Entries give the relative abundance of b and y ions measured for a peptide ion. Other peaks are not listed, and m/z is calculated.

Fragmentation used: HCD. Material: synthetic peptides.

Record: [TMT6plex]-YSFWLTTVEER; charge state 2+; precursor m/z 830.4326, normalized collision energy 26
175.119   529 = y1
304.162   999 = y2
393.234   500 = b1
433.204   70 = y3
480.266   240 = b2
532.273   70 = y4
627.334   260 = b3
633.320   90 = y5
734.368   210 = y6
813.413   340 = b4
847.452   220 = y7
926.497   280 = b5
1027.545   190 = b6
1033.531   290 = y8
1128.593   130 = b7
1180.600   210 = y9
1227.661   160 = b8
1267.632   480 = y10
1356.704   599 = b9
1485.746   320 = b10

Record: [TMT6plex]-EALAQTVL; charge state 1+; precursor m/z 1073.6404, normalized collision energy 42
359.213   899 = b1
430.250   999 = b2
543.334   509 = b3
614.371   230 = b4
742.430   90 = b5

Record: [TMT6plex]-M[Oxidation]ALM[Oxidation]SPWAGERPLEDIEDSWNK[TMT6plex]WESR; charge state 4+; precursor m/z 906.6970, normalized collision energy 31
262.151   333 = y2
661.346   999 = y8++
718.860   111 = y9++
839.923   333 = y11++
943.798   111 = y21+++
973.471   222 = b15++
1067.026   111 = y15++
1121.546   222 = b24+++
1152.048   111 = b18++

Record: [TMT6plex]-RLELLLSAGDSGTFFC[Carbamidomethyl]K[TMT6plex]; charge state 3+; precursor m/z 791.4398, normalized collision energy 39
314.703   120 = b3++
342.191   80 = y3++
371.245   110 = b4++
376.276   859 = y1
427.787   380 = b5++
484.329   320 = b6++
527.845   340 = b7++
536.306   999 = y2
563.363   240 = b8++
591.874   120 = b9++
628.398   140 = b3
649.388   709 = b10++
683.375   709 = y3
692.904   200 = b11++
721.414   220 = b12++
771.938   190 = b13++
830.443   320 = y4
854.566   250 = b5
967.650   140 = b6
988.512   160 = y6
1247.593   80 = y9